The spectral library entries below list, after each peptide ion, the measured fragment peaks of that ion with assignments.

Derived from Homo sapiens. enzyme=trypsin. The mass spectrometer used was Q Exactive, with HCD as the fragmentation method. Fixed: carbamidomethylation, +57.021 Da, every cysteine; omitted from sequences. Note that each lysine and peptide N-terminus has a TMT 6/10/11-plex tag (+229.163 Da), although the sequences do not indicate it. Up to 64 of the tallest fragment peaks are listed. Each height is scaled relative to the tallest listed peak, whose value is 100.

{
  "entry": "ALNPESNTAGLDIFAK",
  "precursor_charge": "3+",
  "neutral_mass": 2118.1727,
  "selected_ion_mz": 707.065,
  "msms": [[120.081, 11, "F immonium"], [136.076, 9], [159.092, 6], [171.113, 4, "GL internal"], [198.087, 7, "NT-18 internal"], [199.108, 6, "PE-28 internal"], [201.123, 8, "LD-28 internal"], [216.098, 5, "NT internal"], [227.102, 7, "PE internal"], [229.118, 6, "LD internal"], [230.170, 46, "intact tag"], [248.180, 19], [273.212, 5, "a1"], [285.119, 11, "SNT-18 internal"], [286.139, 7, "GLD internal"], [296.124, 4], [301.207, 13, "b1"], [303.130, 4, "SNT internal"], [313.198, 5], [327.710, 4], [357.177, 5, "AGLD internal"], [369.205, 6], [376.275, 63, "y1"], [377.718, 7], [414.291, 20, "b2"], [419.734, 4], [430.285, 5, "y2-17"], [447.312, 54, "y2"], [473.328, 15], [500.339, 9, "a3"], [504.334, 7], [506.766, 4], [510.768, 7], [519.774, 25], [527.331, 5], [528.334, 100, "b3"], [528.779, 13], [541.296, 4], [541.787, 6], [561.356, 7], [564.314, 4], [594.381, 66, "y3"], [605.382, 12], [618.309, 11], [620.396, 6], [675.350, 7], [718.465, 4], [726.438, 7, "a5"], [746.370, 14], [753.433, 6], [754.429, 43, "b5"], [810.456, 13], [822.493, 21, "y5"], [841.461, 19, "b6"], [846.524, 6], [906.467, 4], [955.504, 14, "b7"], [992.597, 11, "y7"], [1047.476, 6], [1056.552, 5, "b8"], [1063.635, 4, "y8"], [1102.564, 6], [1161.516, 6], [1184.611, 7, "b10"]]
}
Chance of being right: 99%